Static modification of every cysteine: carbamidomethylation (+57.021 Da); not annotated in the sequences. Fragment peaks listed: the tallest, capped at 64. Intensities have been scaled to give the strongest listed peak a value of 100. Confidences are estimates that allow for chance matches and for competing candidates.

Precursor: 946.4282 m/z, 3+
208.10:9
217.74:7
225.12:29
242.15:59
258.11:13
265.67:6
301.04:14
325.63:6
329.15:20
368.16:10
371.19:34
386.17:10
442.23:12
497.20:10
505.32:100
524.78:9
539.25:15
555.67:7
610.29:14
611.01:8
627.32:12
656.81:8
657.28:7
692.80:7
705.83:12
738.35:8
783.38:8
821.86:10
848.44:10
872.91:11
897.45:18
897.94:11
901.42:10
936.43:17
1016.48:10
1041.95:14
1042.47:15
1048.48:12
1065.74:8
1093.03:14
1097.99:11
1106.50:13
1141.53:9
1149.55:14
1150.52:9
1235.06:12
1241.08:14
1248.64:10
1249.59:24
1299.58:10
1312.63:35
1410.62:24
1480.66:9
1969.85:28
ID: LQEANAQLAEQACPHDVEM[Oxidation]T[Phospho]PVQR[Label:13C(6)]
Confidence in the match: 0.85
Alternative assignments: none found
PTMs: oxidation on M19, phosphorylation on T20 and a heavy SILAC label on R24; Elemental formula: C107[13C]6H184N35O44PS2; Monoisotopic mass: 2836.2617 Da; Error: +0.4 ppm; Bond coverage: 9 of 23; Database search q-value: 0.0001; Neutral mass: 2836.263 Da; Stretches of unproven order: L1-Q2, N5-A6, A9-C13, H15-T20, P21-R24
Annotation: 505.32 y4, 657.28 y10^2, 1410.62 y11, 705.83 y11^2, 1969.85 y16, 1041.95 y17^2, 242.15 b2, 371.19 b3, 442.23 b4, 627.32 b6, 1312.63 y11-H3PO4, 656.81 y11-H3PO4^2, 936.43 y16-H3PO4^2, 1149.55 y20-H3PO4^2, 1249.59 y22-H3PO4^2, 225.12 b2-NH3, 539.25 b5-NH3, 610.29 b6-NH3, 738.35 b7-NH3, 258.11 internal-QE, 329.15 internal-QEA, 386.17 internal-EANA

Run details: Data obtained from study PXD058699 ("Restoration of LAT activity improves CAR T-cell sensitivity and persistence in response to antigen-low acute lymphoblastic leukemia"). The sample was taken from Homo sapiens. The study asks why CD22BBz CAR T-cells respond poorly to antigen-low leukemia, using SILAC phosphoproteomics. CD22BBz CAR Jurkat cells were co-incubated for 15 minutes with NALM6 cells expressing wild-type or low CD22. Heavy and light CAR-Jurkat cells were mixed per replicate, with label-flip in two of four replicates. For digestion, trypsin was used. Recorded on Q Exactive HF-X. These are deconvoluted peaks, so an ion of higher charge, the precursor included, can appear at its 1+ m/z.